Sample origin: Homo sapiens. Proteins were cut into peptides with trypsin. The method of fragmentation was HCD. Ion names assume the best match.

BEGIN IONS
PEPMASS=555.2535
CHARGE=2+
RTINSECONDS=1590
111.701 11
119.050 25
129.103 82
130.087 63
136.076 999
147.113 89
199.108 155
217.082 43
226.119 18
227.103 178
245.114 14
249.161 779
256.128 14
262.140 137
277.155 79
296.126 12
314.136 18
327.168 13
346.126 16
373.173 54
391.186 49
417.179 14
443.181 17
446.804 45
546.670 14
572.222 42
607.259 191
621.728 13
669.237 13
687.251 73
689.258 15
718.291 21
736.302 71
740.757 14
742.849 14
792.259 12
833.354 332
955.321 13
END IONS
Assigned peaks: 136.076: Imm-Y; 249.161: a2; 833.354: y7; 607.259: y5; 227.103: internal PE; 199.108: internal PE-CO; 262.140: y2; 147.113: y1; 129.103: y1-H2O; 277.155: b2; 687.251: internal PESEED; 736.302: y6; 130.087: y1-NH3; 373.173: y3-H2O; 391.186: y3; 217.082: internal ES; 572.222: internal PESEE; 718.291: y6-H2O; 314.136: internal PES; 443.181: internal PESE; 346.126: internal ESE; 245.114: y2-NH3; 417.179: y7 2+; 296.126: internal PES-H2O
Interpretation: LYPESEEDK (near certain, 99%)
Molecular formula: C48H72N10O20 | Error: +0.0 ppm | Explained intensity: 94% | From protein: Parathyroid hormone/parathyroid hormone-related peptide receptor (PTH1R, Q03431) | Protein's organism: Homo sapiens | Residues the ladder does not order: L1-Y2, S5-E6